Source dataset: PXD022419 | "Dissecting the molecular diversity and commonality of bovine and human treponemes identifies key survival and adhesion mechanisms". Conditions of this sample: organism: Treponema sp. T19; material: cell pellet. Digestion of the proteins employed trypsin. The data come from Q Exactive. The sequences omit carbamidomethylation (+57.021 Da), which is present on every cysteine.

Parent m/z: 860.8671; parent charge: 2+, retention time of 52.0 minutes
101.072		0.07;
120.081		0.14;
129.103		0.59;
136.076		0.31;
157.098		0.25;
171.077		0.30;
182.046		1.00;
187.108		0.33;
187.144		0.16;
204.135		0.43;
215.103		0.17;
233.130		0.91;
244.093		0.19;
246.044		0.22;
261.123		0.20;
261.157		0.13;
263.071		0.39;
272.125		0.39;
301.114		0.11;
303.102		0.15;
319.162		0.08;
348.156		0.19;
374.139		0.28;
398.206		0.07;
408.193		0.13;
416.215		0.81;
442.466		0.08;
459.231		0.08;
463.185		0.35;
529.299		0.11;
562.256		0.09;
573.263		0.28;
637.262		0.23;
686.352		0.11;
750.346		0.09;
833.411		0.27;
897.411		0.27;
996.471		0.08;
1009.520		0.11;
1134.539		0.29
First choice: DM(ox)PYSDVFINDM(ox)NK - 0.99
Formula: C73H109N17O27S2 | Theoretical neutral mass: 1719.7120 Da | Precursor error: +4.4 ppm
Peaks accounted for:
* 120.081 = imm. F
* 129.103 = y1-H2O
* 136.076 = imm. Y
* 261.157 = y2
* 263.071 = b2
* 408.193 = y3
* 573.263 = y5-CH4SO
* 637.262 = y5
* 686.352 = y6-CH4SO
* 750.346 = y6
* 833.411 = y7-CH4SO
* 897.411 = y7
* 996.471 = y8
* 1134.539 = y10-CH4SO